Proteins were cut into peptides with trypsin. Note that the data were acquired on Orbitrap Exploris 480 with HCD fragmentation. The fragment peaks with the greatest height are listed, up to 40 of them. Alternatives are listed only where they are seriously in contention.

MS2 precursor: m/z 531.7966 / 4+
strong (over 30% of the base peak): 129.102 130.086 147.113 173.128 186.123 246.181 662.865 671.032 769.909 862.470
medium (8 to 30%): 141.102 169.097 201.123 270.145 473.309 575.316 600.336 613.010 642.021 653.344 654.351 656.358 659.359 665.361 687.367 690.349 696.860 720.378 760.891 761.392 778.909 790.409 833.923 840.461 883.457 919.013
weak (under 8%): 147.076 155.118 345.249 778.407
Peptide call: LSSIK[Carbamidomethyl]VDTRYTTTQQVVK
P(correct): 0.90
PTMs: carbamidomethylation on K5
Mass error: -0.6 ppm
Precursor neutral mass: 2123.157 Da
Residues the ladder does not order: T8-Q14
Annotated peaks:
m/z 147.113: y1
m/z 246.181: y2
m/z 345.249: y3
m/z 173.128: y3^2
m/z 473.309: y4
m/z 662.865: y11^2
m/z 720.378: y12^2
m/z 769.909: y13^2
m/z 862.470: y14^2
m/z 575.316: y14^3
m/z 919.013: y15^2
m/z 613.010: y15^3
m/z 642.021: y16^3
m/z 671.032: y17^3
m/z 201.123: b2
m/z 129.102: y1-H2O
m/z 130.086: y1-NH3
m/z 654.351: y11-NH3^2
m/z 761.392: y13-NH3^2
m/z 270.145: b3-H2O